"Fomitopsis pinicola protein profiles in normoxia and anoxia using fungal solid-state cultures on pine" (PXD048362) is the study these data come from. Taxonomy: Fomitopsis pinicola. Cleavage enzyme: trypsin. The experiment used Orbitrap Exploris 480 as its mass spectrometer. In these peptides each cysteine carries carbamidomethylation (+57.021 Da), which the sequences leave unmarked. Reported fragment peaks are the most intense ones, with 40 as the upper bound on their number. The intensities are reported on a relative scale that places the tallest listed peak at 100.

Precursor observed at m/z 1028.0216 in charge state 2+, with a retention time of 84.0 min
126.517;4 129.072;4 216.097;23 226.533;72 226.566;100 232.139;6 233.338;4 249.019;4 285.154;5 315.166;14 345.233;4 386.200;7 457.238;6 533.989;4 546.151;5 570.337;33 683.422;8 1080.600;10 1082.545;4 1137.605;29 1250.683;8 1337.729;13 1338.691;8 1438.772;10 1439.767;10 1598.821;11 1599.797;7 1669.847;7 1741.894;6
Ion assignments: 232.14 [y2 +GR], 570.34 [y5 +PQI], 683.42 [y6 +L], 1080.60 [y9 +SFY], 1137.61 [y10 +G], 1250.68 [y11 +I], 1337.73 [y12 +S], 1438.77 [y13 +T], 1598.82 [y14 +C], 1669.85 [y15 +A], 216.10 [b2 +TN], 315.17 [b3 +V], 386.20 [b4 +A], 457.24 [b5 +A], 285.15 [int NVA], 1439.77 [y13 isotope]
Candidate: TNVAACTSIGSFYLPQIGR
Estimated probability: 0.99
Mods: only the fixed ones
Theoretical neutral mass: 2054.0255 Da
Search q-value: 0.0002
Precursor neutral mass: 2054.029 Da
Residues the ladder does not order: T1-N2, S11-Y13, P15-I17, G18-R19